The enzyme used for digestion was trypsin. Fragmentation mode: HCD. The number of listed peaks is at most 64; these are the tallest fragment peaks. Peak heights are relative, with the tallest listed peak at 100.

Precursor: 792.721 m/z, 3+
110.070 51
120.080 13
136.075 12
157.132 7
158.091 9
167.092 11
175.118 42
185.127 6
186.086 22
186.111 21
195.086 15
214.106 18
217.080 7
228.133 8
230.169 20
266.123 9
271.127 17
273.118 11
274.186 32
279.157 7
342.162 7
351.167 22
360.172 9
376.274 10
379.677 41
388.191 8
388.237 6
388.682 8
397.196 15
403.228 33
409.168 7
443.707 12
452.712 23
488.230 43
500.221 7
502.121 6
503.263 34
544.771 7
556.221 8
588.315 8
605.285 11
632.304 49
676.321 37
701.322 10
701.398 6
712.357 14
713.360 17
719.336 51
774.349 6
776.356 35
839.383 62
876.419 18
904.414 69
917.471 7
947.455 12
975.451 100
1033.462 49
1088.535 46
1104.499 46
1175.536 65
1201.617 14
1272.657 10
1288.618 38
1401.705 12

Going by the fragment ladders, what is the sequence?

The precursor has m/z 792.721 and charge 3+, which gives a neutral mass of 2375.141 Da.

y series, read from the C-terminus, beginning at water plus a proton (19.018):
y1 175.118: +156.100 = R
y2 274.186: +99.068 = V
y3 403.228: +129.042 = E
y5 605.285: +202.057 = maybe D + S; order not shown
y6 676.321: +71.036 = A
y7 839.383: +163.062 = Y
y9 1033.462: +194.079 = maybe G + H; order not shown
y10 1104.499: +71.037 = A
y11 1175.536: +71.037 = A
y12 1288.618: +113.082 = L/I
y13 1401.705: +113.087 = L/I
Step from the final y ion to the whole peptide (MH+): 974.44 = a gap that this step does not resolve

b series, N-terminal end first, starting from the mass of a proton (1.007):
b2 388.237: +387.230 = maybe A + S, or G + T, after taking off the terminal +229.16; order not shown
b3 503.263: +115.026 = D
b4 632.304: +129.041 = E
b5 719.336: +87.032 = S
b6 776.356: +57.020 = G
b7 904.414: +128.058 = Q
b8 975.451: +71.037 = A
b9 1088.535: +113.084 = L/I
b10 1201.617: +113.082 = L/I
b11 1272.657: +71.040 = A

These steps get as far as <gap 387.230>DESGQALLAA<gap 194.079>YA<gap 202.057>EVR, leaving the gaps open. Leu and Ile weigh the same, so both are written L.

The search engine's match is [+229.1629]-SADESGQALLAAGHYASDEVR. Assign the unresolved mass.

387.230 Da is [+229.1629]-SA, whose residues add up to 387.232.
194.079 Da is GH, whose residues add up to 194.080.
202.057 Da is SD, whose residues add up to 202.059.
Peptide mass: 2375.156 Da (calculated).

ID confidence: high
Annotated peaks: H immonium (110.070) | Y immonium (136.075) | AL-CO internal (157.132) | y1-NH3 (158.091) | GH-CO internal (167.092) | y1 (175.118) | AL internal (185.127) | GQ internal (186.086) | GH internal (195.086) | ES internal (217.080) | intact tag (230.169) | AGH internal (266.123) | SGQ internal (273.118) | y2 (274.186) | b2 (388.237) | y3 (403.228) | b3 (503.263) | y5 (605.285) | b4 (632.304) | y6 (676.321) | b5-H2O (701.322) | b5 (719.336) | b6 (776.356) | y7 (839.383) | a7 (876.419) | b7 (904.414) | a8 (947.455) | b8 (975.451) | y9 (1033.462) | b9 (1088.535) | y10 (1104.499) | y11 (1175.536) | b10 (1201.617) | b11 (1272.657) | y12 (1288.618) | y13 (1401.705)
Likely co-fragmented peptide: [+229.1629]-TEQLTDSTEISLLPPDIDR (3+), giving b3 (588.315) | b4 (701.398) | y6 (712.357) | b6 (917.471)